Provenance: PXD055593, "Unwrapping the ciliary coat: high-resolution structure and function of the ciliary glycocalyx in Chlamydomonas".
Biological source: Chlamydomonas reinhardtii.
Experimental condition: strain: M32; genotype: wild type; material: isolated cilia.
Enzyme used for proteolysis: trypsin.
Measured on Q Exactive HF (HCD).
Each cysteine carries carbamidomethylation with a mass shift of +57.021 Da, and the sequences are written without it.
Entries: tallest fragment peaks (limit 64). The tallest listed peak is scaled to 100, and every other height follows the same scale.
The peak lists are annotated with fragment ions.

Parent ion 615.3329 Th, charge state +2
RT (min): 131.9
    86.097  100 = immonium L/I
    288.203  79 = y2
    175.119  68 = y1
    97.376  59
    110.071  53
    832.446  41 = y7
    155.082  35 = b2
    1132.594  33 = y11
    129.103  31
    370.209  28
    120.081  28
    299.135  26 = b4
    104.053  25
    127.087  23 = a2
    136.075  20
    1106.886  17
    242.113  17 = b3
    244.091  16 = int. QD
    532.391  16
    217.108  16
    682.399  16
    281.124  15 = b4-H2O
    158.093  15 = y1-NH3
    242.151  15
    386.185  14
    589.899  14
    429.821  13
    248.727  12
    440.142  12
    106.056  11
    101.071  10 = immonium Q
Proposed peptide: PGSGVTLSQDLR
Confidence in the match: confident
Formula: C51H88N16O19 | Precursor error: +8.2 ppm | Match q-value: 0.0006 | Order taken from the database: T6-D10